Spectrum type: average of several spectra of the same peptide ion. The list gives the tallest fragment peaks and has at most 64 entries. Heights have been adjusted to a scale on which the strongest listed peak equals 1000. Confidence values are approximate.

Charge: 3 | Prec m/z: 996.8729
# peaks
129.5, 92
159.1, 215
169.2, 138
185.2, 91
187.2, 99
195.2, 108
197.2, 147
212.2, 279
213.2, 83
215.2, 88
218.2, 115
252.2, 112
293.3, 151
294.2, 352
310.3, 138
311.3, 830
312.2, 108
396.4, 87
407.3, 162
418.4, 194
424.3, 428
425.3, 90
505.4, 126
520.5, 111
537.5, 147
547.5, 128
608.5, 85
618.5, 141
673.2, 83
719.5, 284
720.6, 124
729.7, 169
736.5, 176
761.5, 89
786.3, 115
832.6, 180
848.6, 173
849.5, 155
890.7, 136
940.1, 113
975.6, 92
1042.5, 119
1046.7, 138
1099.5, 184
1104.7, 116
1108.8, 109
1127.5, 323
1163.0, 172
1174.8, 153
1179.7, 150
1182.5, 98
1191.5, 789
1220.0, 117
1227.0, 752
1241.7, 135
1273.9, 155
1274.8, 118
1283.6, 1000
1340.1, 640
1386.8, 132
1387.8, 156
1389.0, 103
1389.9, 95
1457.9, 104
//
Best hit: NPVIIAGAGLFEREDQVALFSTIETVAK 99%
Chemical formula: C135H218N34O42
Calculated monoisotopic mass: 2987.5968 Da
Bond coverage: 15 of 27
Stretches of unproven order: N1-P2, G9-L10, F11-V17, L19-F20, T22-I23, T25-V26, A27-K28
Fragment ions: 1283.6 (y24++); 311.3 (b3); 1191.5 (y22++); 1227.0 (y23++); 1340.1 (y25++); 424.3 (b4); 294.2 (b3-NH3); 1127.5 (y20++); 719.5 (b8-NH3); 212.2 (b2); 418.4 (y4); 736.5 (b8); 848.6 (y8); 1163.0 (y21++); 407.3 (b4-NH3); 293.3 (b3-H2O); 1179.7 (y11); 537.5 (b5); 547.5 (y5); 720.6 (b8-NH3 isotope); 1042.5 (y18++); 218.2 (y2); 520.5 (b5-NH3); 1108.8 (y10); 195.2 (b2-NH3); 425.3 (b4 isotope); 761.5 (y7); 396.4 (a4); 608.5 (b6)

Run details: Derived from Zea mays. Fragmentation was done with HCD. Fragment tolerance: 0.5 m/z.